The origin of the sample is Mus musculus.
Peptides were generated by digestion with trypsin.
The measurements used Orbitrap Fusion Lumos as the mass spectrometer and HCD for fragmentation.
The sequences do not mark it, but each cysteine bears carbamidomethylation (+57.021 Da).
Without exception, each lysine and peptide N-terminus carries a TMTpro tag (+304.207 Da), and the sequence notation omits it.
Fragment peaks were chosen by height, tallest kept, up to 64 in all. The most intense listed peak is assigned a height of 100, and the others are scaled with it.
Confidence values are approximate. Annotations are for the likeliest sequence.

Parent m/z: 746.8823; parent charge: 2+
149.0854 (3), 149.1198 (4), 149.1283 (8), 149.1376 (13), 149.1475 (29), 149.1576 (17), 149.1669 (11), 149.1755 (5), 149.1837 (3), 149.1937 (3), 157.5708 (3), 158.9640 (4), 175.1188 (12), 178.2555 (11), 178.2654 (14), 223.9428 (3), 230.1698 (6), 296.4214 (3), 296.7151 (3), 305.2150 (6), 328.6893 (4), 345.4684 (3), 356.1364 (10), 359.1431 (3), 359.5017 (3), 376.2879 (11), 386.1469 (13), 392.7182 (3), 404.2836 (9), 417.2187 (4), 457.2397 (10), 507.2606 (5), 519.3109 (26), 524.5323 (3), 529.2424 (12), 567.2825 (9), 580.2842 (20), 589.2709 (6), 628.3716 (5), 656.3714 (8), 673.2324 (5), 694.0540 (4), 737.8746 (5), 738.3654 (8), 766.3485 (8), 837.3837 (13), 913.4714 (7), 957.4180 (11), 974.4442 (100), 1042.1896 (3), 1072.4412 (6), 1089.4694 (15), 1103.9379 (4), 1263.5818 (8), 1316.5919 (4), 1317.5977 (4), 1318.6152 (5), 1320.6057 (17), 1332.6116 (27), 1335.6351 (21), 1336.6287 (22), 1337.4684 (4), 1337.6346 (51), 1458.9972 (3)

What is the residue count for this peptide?
11 residues long.

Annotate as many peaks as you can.
y1: 175.12
y4: 417.22
y5: 580.28
y7: 766.35
y8: 837.38
y9: 974.44
y10: 1089.47
b1: 404.28
b2: 519.31
b3: 656.37
b5++: 392.72
b6: 913.47
b6++: 457.24
b8++: 567.28
y9-NH3: 957.42
y10-NH3: 1072.44
a1: 376.29
a3: 628.37
p-H2O++: 737.87
p-NH3++: 738.37
intact tag: 305.22

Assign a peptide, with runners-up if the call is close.
#1 VDHAGEYGANR	90%

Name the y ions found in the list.
y1, y4, y5, y7, y8, y9 and y10.

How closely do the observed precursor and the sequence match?
Computed m/z 746.8768, giving +7.3 ppm error.